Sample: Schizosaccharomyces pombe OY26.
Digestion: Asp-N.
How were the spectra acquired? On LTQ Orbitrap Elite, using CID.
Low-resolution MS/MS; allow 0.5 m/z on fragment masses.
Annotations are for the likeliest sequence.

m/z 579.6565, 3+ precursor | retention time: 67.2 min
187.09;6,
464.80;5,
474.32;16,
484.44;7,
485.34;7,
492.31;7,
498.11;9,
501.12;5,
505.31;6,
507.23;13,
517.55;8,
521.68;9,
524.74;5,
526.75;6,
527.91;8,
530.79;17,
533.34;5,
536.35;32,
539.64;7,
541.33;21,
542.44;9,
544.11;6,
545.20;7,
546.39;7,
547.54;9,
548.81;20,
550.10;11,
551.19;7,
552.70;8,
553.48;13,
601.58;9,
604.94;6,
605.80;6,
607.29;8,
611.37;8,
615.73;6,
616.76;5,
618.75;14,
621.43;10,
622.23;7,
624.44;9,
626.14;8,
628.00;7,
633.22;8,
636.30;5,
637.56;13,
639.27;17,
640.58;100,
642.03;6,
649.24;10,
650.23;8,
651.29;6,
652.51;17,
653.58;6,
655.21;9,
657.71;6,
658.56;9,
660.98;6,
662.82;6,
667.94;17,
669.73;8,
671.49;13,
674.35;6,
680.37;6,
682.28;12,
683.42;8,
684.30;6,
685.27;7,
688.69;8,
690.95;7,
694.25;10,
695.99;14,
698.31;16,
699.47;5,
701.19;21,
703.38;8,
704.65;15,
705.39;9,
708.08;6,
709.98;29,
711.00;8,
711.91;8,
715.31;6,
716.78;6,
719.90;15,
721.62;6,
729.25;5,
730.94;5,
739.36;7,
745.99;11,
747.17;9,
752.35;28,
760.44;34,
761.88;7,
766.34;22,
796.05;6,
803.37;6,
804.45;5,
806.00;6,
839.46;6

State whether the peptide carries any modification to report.
No, there is none to report.

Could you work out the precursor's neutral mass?
With 1.00728 as the proton mass, (m/z − 1.00728) × 3 = 1735.948 Da.

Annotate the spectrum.
187.09	a2
550.10	b10++
639.27	y6
640.58	y12++
698.31	b6 or y13++
752.35	y7
839.46	y8

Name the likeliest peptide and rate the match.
{"DVKNLKSLSLPSHVAE": 0.99}